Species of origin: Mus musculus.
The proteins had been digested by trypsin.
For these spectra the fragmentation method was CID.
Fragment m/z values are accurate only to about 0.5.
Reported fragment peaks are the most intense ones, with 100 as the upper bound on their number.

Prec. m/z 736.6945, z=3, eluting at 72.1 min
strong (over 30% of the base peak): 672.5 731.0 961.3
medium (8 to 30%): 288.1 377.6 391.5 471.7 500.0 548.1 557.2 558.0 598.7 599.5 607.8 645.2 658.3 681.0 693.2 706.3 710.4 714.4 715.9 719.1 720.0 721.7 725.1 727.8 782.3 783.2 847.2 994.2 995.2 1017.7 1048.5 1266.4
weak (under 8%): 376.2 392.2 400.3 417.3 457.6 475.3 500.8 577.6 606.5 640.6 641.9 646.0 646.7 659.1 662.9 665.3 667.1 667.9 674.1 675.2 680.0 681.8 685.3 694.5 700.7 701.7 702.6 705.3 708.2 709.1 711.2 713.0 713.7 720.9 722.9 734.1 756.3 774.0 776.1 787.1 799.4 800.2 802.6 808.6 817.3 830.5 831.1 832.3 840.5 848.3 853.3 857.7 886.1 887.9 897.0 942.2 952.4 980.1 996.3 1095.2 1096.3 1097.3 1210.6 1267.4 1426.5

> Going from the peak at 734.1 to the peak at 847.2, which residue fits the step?
Delta = 113.1; match: leucine or isoleucine (L/I) (residue mass 113.1).

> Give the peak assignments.
y2 (288.1), b5 2+ (391.5), b6 2+ (471.7), b7 2+ (500.0), y4 or y8 2+ (548.1), b8 2+ (557.2), b9-H2O 2+ (598.7), b9 2+ (607.8), b4 (645.2), b10-H2O 2+ (672.5), b10 2+ (681.0), y11 2+ (713.7), y5 (734.1), b5 or y12 2+ (782.3), y6 (847.2), y6 M+1 (848.3), b14 2+ (961.3), y7 (994.2), b15 2+ (1017.7), y10 (1266.4), y10 M+1 (1267.4), y11 (1426.5)

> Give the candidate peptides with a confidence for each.
(tmt)-VVC(cam)GHC(cam)GNTFLWMELR
Estimated probability: 99%